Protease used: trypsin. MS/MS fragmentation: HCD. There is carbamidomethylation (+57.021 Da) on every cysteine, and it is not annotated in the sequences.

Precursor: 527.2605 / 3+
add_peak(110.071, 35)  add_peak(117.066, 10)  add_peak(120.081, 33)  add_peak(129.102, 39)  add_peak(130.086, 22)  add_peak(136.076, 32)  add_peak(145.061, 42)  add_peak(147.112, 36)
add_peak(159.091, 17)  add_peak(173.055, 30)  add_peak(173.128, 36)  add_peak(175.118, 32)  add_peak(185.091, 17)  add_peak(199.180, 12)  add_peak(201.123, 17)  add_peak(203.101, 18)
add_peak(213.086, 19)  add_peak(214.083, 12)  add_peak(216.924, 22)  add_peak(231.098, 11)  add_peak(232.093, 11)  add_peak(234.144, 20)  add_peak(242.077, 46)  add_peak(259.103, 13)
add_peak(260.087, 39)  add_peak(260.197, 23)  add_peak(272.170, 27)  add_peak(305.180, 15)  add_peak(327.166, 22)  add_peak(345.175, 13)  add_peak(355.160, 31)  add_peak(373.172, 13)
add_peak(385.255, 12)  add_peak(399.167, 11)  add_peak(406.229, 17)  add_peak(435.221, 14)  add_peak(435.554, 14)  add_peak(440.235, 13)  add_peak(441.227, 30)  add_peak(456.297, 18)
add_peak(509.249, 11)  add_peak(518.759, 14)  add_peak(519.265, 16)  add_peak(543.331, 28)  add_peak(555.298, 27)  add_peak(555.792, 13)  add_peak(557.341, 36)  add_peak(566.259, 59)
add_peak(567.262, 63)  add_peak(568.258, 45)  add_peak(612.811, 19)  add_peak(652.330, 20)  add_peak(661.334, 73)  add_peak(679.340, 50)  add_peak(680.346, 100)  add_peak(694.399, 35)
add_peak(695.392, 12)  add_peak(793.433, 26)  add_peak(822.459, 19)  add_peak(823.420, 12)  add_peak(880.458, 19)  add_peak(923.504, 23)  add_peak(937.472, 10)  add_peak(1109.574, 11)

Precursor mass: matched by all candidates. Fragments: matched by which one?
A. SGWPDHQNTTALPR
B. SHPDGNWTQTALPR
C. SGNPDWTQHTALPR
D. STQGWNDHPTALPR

Result: C, SGNPDWTQHTALPR. The counts of b and y ions that match are 6 for A, 5 for B, 14 for C and 5 for D.

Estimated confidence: 99%
Fragment assignments:
ion	m/z
y1	175.118
y2	272.170
y3	385.255
y4	456.297
y5	557.341
y6	694.399
y7	822.459
y8	923.504
y9	1109.574
y9++	555.298
y10++	612.811
y11++	661.334
y11+++	441.227
b2	145.061
b3	259.103
y11-H2O++	652.330
b3-NH3	242.077
a2	117.066
internal PDW	399.167
imm(H)	110.071
imm(W)	159.091